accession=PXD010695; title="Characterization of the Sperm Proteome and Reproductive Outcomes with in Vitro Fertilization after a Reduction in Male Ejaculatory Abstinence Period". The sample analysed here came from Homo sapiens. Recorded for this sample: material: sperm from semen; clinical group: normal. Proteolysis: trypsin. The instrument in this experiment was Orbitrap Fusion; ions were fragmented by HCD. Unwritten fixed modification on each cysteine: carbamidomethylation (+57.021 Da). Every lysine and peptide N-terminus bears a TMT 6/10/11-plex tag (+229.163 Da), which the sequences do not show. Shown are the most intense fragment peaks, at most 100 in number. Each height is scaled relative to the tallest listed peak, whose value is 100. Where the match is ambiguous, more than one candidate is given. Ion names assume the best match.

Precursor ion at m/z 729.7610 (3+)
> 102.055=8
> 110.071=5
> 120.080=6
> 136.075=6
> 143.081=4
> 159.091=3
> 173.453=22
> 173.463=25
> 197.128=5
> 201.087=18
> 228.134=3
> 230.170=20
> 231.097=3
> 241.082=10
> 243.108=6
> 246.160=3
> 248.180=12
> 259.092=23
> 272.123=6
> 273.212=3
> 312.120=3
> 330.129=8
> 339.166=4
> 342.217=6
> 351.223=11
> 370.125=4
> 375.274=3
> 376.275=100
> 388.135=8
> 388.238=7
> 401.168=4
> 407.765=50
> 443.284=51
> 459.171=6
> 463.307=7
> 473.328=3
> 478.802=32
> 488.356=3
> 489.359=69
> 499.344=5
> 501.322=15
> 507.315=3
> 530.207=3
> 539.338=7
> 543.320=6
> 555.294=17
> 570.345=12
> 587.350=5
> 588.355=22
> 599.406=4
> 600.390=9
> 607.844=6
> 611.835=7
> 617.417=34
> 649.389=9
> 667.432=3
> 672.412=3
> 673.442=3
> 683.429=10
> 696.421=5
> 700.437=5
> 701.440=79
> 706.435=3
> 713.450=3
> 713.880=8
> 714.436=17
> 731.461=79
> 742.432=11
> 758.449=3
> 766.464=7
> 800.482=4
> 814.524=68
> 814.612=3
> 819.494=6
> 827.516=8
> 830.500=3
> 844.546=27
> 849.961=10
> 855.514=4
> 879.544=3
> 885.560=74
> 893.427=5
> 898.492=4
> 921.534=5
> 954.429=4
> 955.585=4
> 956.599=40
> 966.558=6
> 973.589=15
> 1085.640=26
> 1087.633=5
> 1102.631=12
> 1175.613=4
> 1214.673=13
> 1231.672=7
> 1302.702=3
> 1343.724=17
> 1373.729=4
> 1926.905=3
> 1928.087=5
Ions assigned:
376.28,y1
489.36,y2
617.42,y3
731.46,y4
844.55,y5
973.59,y6
1102.63,y7
1231.67,y8
1302.70,y9
388.24,b2
501.32,b3
588.36,b4
701.44,b5
814.52,b6
885.56,b7
956.60,b8
1085.64,b9
1214.67,b10
1343.72,b11
599.41,y3-H2O
600.39,y3-NH3
713.45,y4-H2O
714.44,y4-NH3
827.52,y5-NH3
955.59,y6-H2O
570.35,b4-H2O
683.43,b5-H2O
473.33,a3
673.44,a5
143.08,internal AA
201.09,internal AE
228.13,internal IN
231.10,internal EE-CO
241.08,internal EE-H2O
243.11,internal NQ
259.09,internal EE
272.12,internal AAE
312.12,internal AEE-H2O
330.13,internal AEE
370.13,internal EEE-H2O
388.14,internal EEE
401.17,internal AAEE
459.17,internal AEEE
102.06,immonium E
230.17,whole tag
Proposed peptide: SAISLLAAEEEINQLK
Posterior probability: 0.99
Molecular formula: C91[13C]8H169N21[15N]2O31; Mass error: +2.2 ppm; Share of listed intensity explained: 67%; Bond coverage: 14 of 15; Precursor neutral mass: 2186.261 Da; Stretches of unproven order: S1-A2